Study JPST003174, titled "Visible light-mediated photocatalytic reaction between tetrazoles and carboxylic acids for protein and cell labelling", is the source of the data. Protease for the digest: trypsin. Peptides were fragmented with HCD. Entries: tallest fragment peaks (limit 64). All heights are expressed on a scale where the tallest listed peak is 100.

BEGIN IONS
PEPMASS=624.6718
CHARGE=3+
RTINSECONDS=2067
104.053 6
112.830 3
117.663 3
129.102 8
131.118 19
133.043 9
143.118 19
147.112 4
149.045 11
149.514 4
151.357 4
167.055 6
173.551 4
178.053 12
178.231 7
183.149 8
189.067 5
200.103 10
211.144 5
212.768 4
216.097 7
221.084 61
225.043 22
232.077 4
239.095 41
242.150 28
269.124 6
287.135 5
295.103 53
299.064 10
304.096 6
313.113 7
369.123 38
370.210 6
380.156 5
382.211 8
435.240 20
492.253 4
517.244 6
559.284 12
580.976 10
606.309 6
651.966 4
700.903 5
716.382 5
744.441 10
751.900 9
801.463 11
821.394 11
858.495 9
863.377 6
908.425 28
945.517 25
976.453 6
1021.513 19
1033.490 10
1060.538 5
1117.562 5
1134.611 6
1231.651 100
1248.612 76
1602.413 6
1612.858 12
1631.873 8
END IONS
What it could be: {"LQQASLPLLSNTNC[+57.0215]K[+57.0215]K": "favoured"}
Neutral mass: 1870.994 Da
Interpreted peaks:
ion	m/z
y1-H2O	129.102
imm C(cam)	133.043
y1	147.112
b2	242.150
QAS-H2O internal	269.124
QAS internal	287.135
b3	370.210
y3	492.253
y9-NH3++	559.284
y4	606.309
y12++	716.382
y13++	751.900
y6	821.394
y7	908.425
y8	1021.513
y9-NH3	1117.562
y9	1134.611
y10	1231.651
y14-H2O	1612.858